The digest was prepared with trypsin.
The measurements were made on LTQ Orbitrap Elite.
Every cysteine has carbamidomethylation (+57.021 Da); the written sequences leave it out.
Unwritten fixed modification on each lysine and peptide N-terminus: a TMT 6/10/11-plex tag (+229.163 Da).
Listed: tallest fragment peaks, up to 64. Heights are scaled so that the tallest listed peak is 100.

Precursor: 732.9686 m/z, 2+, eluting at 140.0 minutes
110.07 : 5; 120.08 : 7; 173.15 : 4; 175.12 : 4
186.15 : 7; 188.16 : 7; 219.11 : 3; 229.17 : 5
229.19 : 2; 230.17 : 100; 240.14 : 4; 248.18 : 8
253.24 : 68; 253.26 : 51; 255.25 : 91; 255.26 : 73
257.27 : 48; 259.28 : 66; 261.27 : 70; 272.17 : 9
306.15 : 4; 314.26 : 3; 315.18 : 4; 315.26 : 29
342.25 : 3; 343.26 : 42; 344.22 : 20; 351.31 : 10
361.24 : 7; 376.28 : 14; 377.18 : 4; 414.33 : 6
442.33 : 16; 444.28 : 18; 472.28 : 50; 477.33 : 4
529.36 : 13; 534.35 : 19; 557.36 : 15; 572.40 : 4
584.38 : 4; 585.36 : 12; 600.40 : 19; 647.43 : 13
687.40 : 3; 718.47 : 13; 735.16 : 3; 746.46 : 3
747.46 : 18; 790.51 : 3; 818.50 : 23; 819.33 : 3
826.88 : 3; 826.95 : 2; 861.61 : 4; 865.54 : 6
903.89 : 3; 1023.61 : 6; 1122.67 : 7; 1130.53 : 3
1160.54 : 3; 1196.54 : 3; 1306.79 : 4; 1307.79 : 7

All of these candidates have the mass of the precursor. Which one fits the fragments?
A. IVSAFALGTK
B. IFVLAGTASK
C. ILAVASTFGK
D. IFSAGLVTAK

(A)
Matched fragment ions of the b and y series: 14 for A, 4 for B, 3 for C and 5 for D.

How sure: 99%
Peak assignments: 120.08 is imm(F); 230.17 is intact tag; 306.15 is internal-SAF; 315.26 is a1; 343.26 is b1; 376.28 is y1; 377.18 is internal-SAFA; 414.33 is a2; 442.33 is b2; 477.33 is y2; 529.36 is b3; 534.35 is y3; 572.40 is a4; 600.40 is b4; 647.43 is y4; 718.47 is y5; 747.46 is b5; 790.51 is a6; 818.50 is b6; 865.54 is y6; 1023.61 is y8; 1122.67 is y9